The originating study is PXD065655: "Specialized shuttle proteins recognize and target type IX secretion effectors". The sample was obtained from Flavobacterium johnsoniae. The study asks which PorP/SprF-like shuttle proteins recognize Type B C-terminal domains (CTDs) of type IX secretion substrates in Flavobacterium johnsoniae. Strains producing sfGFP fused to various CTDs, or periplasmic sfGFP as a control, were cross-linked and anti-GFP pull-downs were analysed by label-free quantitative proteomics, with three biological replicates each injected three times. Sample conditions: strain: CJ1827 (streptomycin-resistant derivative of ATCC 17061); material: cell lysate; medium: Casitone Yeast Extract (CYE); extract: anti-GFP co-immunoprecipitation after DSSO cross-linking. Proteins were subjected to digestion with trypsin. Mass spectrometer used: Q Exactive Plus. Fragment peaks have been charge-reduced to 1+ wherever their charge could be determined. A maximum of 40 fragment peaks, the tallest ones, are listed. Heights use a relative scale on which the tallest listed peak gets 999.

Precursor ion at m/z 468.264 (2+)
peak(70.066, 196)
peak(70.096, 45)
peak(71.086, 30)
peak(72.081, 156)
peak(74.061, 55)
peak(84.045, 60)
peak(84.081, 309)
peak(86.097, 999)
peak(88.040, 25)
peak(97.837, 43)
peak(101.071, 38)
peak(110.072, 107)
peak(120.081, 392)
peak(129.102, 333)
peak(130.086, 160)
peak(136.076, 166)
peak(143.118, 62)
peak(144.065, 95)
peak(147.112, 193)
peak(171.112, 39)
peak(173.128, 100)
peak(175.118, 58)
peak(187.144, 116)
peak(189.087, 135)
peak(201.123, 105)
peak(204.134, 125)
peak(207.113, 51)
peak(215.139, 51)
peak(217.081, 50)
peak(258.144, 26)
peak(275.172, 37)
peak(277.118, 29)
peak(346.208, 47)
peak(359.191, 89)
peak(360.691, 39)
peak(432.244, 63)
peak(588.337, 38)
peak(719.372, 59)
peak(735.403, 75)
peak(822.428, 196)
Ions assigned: 147.112 y1 +K | 275.172 y2 +Q | 346.208 y3 +A | 588.337 y5 +EL | 735.403 y6 +F | 822.428 y7 +S | 201.123 b2 +LS | 129.102 y1-H2O | 130.086 y1-NH3 | 258.144 y2-NH3 | 173.128 a2 | 277.118 internal FE | 84.045 imm E-H2O | 84.081 imm K-NH3 | 86.097 imm L/I | 101.071 imm Q | 120.081 imm F
Sequence: LSFELAQK
Reliability: 99%
Modified residues: none
Molecular formula: C43H70N10O13
Explained intensity: 63%
Bonds covered: 6 of 7
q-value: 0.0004
From protein: Aspartate carbamoyltransferase catalytic subunit (pyrB, A5FB79)
Residues: 62-69
Protein's organism: Flavobacterium johnsoniae
Observed mass: 934.513 Da
Stretches of unproven order: E4-L5